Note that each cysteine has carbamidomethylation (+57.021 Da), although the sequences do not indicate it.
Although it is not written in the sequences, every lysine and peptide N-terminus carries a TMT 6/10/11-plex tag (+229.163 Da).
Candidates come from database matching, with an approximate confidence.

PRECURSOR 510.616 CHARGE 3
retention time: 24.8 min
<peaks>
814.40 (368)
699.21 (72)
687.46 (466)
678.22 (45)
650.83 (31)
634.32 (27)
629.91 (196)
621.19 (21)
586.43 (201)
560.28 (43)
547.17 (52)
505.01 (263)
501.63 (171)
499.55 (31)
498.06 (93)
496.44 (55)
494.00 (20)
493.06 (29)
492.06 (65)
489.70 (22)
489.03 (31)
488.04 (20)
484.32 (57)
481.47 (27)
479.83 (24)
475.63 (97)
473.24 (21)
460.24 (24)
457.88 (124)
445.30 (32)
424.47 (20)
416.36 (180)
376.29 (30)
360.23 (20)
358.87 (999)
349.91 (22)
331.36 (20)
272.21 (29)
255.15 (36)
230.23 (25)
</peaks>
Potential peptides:
#1 EPNEDSKPR, 0.98
Molecular formula: C59[13C]8H110N16[15N]2O22 | Monoisotopic mass: 1528.8251 Da | Share of listed intensity explained: 56% | Bond coverage: 4 of 8 | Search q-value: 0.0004 | Taxon: Mus musculus | Observed mass: 1528.826 Da
Marked peaks: y2-NH3 at 255.15, y2 at 272.21, a1 at 331.36, y4++ at 358.87, y5++ at 416.36, parent-H2O+++ at 505.01, y8++ at 586.43, b7++ at 629.91, b5 at 814.40

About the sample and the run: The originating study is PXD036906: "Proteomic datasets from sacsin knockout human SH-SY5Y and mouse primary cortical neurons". Source organism: Mus musculus. Enzyme used for proteolysis: trypsin. The data were collected using CID fragmentation. Fragment m/z values are accurate only to about 0.5.